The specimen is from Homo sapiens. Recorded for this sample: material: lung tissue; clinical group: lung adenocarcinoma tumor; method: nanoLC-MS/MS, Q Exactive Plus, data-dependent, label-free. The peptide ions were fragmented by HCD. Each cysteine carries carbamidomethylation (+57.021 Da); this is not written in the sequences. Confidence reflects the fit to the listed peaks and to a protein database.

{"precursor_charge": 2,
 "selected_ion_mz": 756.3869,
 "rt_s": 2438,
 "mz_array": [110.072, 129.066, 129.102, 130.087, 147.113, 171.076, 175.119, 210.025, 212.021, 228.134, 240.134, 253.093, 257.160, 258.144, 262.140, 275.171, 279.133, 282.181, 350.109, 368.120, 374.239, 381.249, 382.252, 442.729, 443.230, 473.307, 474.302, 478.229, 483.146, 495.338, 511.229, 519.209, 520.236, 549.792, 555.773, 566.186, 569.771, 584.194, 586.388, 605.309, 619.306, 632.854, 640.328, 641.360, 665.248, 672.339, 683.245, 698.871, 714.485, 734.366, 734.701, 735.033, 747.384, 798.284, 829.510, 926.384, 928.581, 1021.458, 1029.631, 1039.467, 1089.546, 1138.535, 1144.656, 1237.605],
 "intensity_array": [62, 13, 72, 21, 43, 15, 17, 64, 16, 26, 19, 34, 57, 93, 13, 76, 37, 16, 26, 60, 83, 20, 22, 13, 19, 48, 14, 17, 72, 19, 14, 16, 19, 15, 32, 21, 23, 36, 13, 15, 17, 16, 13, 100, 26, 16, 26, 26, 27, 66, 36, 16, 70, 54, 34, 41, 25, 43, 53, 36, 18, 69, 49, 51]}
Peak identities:
641.360	y11++
258.144	y2-NH3
374.239	y3
275.171	y2
483.146	b4
129.102	y1-H2O
747.384	parent-H2O++
1138.535	b10
110.072	H immonium
368.120	b3
257.160	y2-H2O
798.284	b7
1029.631	y9
1237.605	b11
1144.656	y10
473.307	y4
147.113	y1
1021.458	b9-H2O
926.384	b8
1039.467	b9
584.194	b5
829.510	y7
253.093	internal-DH
714.485	y6
665.248	b6-H2O
228.134	internal-VQ
350.109	b3-H2O
698.871	y12++
928.581	y8
569.771	b10++
566.186	b5-H2O
130.087	y1-NH3
520.236	b9++
619.306	b11++
511.229	b9-H2O++
586.388	y5
Leading candidate: DDHDTVDKIVVQK - almost certain
Modified residues: none; Molecular formula: C64H106N18O24; Calculated mass: 1510.7627 Da; Error: -2.3 ppm; Bonds covered: 12 of 12; From protein: Heterogeneous nuclear ribonucleoprotein A3 (HNRNPA3, P51991); Residues: 175-187; Precursor neutral mass: 1510.759 Da; Stretches of unproven order: none